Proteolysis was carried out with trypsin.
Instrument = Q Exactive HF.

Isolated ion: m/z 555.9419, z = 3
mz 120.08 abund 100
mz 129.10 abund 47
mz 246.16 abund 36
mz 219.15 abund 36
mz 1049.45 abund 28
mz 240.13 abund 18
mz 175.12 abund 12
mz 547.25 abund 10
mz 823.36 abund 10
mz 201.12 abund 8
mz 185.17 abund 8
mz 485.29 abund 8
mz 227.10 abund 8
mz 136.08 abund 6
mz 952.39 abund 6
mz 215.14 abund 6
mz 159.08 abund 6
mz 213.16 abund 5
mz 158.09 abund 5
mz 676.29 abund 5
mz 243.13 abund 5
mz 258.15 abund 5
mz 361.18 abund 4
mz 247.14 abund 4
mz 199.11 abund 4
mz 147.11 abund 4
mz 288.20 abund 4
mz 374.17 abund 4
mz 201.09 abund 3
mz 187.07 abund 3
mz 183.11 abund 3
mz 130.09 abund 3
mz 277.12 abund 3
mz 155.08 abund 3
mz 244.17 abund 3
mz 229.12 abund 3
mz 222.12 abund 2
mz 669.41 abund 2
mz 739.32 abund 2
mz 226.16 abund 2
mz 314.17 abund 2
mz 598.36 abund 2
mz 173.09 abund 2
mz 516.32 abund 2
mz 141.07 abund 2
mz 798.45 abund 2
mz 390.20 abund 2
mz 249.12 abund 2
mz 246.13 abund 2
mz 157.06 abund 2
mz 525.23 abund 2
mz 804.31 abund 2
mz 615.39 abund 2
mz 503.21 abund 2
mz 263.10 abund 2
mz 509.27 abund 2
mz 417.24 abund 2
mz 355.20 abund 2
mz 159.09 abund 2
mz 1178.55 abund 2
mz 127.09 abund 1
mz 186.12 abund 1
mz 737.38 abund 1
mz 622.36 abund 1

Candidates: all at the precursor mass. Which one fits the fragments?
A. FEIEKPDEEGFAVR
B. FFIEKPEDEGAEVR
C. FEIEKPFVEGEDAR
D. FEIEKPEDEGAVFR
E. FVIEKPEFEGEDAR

Best fit: E
Count of matched b and y ions: 3 for A, 1 for B, 7 for C, 3 for D and 10 for E.

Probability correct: 99%
Ion assignments: imm(F) = 120.08, y1-NH3 = 158.09, int EG-CO = 159.08, y1 = 175.12, int VI-CO = 185.17, int EG = 187.07, int PE-CO = 199.11, int VI = 213.16, int IE-CO = 215.14, a2 = 219.15, int KP = 226.16, int PE = 227.10, int EK-H2O = 240.13, int IE = 243.13, y2 = 246.16, b2 = 247.14, int EF-CO = 249.12, int EK = 258.15, int EF = 277.12, int EKP = 355.20, y3 = 361.18, int PEF = 374.17, int PEFE = 503.21, y9²⁺ = 525.23, y5 = 547.25, y6 = 676.29, y7 = 823.36, y8 = 952.39, y9 = 1049.45